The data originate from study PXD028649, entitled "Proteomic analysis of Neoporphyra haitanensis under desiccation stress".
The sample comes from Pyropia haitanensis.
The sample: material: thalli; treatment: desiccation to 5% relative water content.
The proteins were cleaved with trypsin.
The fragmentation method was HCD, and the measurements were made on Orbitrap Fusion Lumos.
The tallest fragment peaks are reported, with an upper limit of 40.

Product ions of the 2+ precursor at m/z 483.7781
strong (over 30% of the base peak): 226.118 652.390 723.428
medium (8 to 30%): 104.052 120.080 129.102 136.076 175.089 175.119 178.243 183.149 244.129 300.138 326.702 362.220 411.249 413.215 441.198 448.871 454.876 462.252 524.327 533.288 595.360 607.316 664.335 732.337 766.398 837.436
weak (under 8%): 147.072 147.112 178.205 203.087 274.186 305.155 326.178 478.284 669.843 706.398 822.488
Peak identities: 175.119: y1 +R, 274.186: y2 +V, 411.249: y3 +H, 524.327: y4 +L, 595.360: y5 +A, 652.390: y6 +G, 326.702: y6++, 723.428: y7 +A, 362.220: y7++, 822.488: y8 +V, 244.129: b3 +GSV, 706.398: y7-NH3, 226.118: b3-H2O
Possible sequences: {"GSVAGALHVR": 0.99}
Monoisotopic mass: 965.5407 Da
Precursor mass error: +1.0 ppm
Backbone bonds with an ion: 8 of 9
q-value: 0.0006
Order not shown by the fragments: G1-S2